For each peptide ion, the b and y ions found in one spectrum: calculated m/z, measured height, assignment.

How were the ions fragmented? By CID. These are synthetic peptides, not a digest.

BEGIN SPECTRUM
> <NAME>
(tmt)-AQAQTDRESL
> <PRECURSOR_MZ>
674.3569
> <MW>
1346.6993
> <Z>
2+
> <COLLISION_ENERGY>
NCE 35
m/z (Th) | Abundance % | ion
301.207 | 10 | b1
429.266 | 14 | b2
500.303 | 9 | b3
504.278 | 94 | y4
619.305 | 4 | y5
628.362 | 16 | b4
720.352 | 5 | y6
729.409 | 8 | b5
844.436 | 100 | b6
848.411 | 7 | y7
919.448 | 13 | y8
1047.506 | 12 | y9
END SPECTRUM

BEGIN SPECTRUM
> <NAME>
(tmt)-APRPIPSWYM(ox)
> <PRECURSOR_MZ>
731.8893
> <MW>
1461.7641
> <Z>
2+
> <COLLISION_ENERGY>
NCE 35
m/z (Th) | Abundance % | ion
554.361 | 30 | b3
567.835 | 20 | b8^2
649.366 | 100 | b9^2
764.498 | 20 | b5
1134.662 | 20 | b8
1162.571 | 20 | y9
END SPECTRUM

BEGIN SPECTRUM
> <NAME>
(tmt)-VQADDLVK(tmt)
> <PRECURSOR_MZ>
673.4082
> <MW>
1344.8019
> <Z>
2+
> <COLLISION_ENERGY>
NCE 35
m/z (Th) | Abundance % | ion
329.239 | 30 | b1
376.276 | 73 | y1
457.297 | 27 | b2
475.344 | 19 | y2
528.334 | 12 | b3
588.428 | 100 | y3
643.361 | 73 | b4
703.455 | 57 | y4
758.388 | 98 | b5
818.482 | 17 | y5
871.472 | 23 | b6
889.519 | 23 | y6
970.541 | 45 | b7
1017.578 | 23 | y7
END SPECTRUM

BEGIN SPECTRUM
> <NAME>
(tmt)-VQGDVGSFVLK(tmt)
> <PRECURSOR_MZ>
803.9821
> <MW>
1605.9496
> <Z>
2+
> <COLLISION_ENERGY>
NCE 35
m/z (Th) | Abundance % | ion
329.239 | 16 | b1
376.276 | 41 | y1
457.297 | 16 | b2
489.360 | 35 | y2
489.813 | 6 | y7^2
514.319 | 5 | b3
547.326 | 5 | y8^2
588.428 | 17 | y3
629.346 | 100 | b4
639.866 | 2 | y10^2
728.414 | 27 | b5
735.497 | 12 | y4
785.435 | 29 | b6
822.529 | 8 | y5
872.468 | 10 | b7
879.550 | 37 | y6
978.619 | 83 | y7
1019.536 | 15 | b8
1093.646 | 8 | y8
1118.604 | 27 | b9
1150.667 | 26 | y9
1231.688 | 34 | b10
1278.725 | 29 | y10
END SPECTRUM

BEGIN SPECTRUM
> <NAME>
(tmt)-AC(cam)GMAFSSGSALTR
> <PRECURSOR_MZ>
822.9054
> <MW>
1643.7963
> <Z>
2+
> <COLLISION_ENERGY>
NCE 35
m/z (Th) | Abundance % | ion
276.167 | 2 | y2
301.207 | 25 | b1
346.190 | 1 | y7^2
389.251 | 1 | y3
460.288 | 8 | y4
461.238 | 21 | b2
463.241 | 4 | y9^2
498.759 | 2 | y10^2
518.259 | 23 | b3
547.320 | 5 | y5
564.279 | 3 | y11^2
604.341 | 25 | y6
649.300 | 69 | b4
672.805 | 5 | y13^2
691.373 | 23 | y7
720.337 | 100 | b5
778.405 | 62 | y8
867.405 | 73 | b6
925.474 | 76 | y9
954.438 | 32 | b7
996.511 | 67 | y10
1041.469 | 24 | b8
1098.491 | 13 | b9
1127.551 | 19 | y11
1184.573 | 59 | y12
1185.523 | 44 | b10
1256.560 | 30 | b11
1344.604 | 67 | y13
1369.644 | 31 | b12
1470.692 | 27 | b13
END SPECTRUM

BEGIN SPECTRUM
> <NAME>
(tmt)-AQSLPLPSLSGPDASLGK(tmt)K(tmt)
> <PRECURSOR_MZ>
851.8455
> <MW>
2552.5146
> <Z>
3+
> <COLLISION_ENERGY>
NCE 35
m/z (Th) | Abundance % | ion
301.207 | 4 | b1
367.270 | 1 | y2^2
376.276 | 7 | y1
395.781 | 5 | y3^2
429.266 | 12 | b2
452.323 | 5 | y4^2
495.839 | 6 | y5^2
516.298 | 25 | b3
531.358 | 63 | y6^2
588.871 | 1 | y7^2
629.382 | 63 | b4
637.398 | 19 | y8^2
665.908 | 32 | y9^2
709.424 | 18 | y10^2
726.435 | 9 | b5
733.534 | 5 | y2
765.966 | 11 | y11^2
790.555 | 25 | y3
809.482 | 3 | y12^2
839.519 | 43 | b6
858.009 | 34 | y13^2
903.639 | 13 | y4
914.551 | 7 | y14^2
936.572 | 2 | b7
963.077 | 100 | y15^2
990.671 | 19 | y5
1019.619 | 11 | y16^2
1023.604 | 6 | b8
1061.708 | 15 | y6
1063.135 | 11 | y17^2
1089.630 | 14 | b18^2
1127.165 | 6 | y18^2
1136.688 | 10 | b9
1176.735 | 3 | y7
1223.720 | 9 | b10
1273.788 | 10 | y8
1280.741 | 7 | b11
1330.809 | 10 | y9
1417.842 | 11 | y10
1492.821 | 14 | b13
1563.858 | 1 | b14
1617.958 | 1 | y12
1715.010 | 3 | y13
END SPECTRUM

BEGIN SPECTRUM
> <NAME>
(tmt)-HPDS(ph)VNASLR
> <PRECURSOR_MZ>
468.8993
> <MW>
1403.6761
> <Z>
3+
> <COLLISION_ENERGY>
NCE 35
m/z (Th) | Abundance % | ion
175.119 | 8 | y1
280.661 | 2 | y5^2
288.203 | 4 | y2
290.158 | 64 | b3^2
330.195 | 2 | y6^2
367.229 | 100 | b1
373.657 | 3 | b4^2
375.235 | 22 | y3
413.695 | 2 | y7^2
423.191 | 8 | b5^2
446.272 | 27 | y4
464.282 | 1 | b2
480.213 | 13 | b6^2
515.731 | 10 | b7^2
519.734 | 100 | y9^2
559.247 | 3 | b8^2
560.315 | 59 | y5
579.309 | 6 | b3
615.789 | 5 | b9^2
659.383 | 11 | y6
826.382 | 6 | y7
END SPECTRUM

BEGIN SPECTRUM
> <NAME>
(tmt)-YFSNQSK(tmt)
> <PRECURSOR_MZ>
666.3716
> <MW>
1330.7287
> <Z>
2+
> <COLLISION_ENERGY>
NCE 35
m/z (Th) | Abundance % | ion
376.276 | 24 | y1
393.234 | 63 | b1
396.724 | 3 | y5^2
463.308 | 39 | y2
470.258 | 2 | y6^2
540.302 | 39 | b2
591.366 | 26 | y3
627.334 | 24 | b3
705.409 | 25 | y4
741.377 | 20 | b4
792.441 | 72 | y5
869.435 | 26 | b5
939.510 | 100 | y6
956.468 | 16 | b6
END SPECTRUM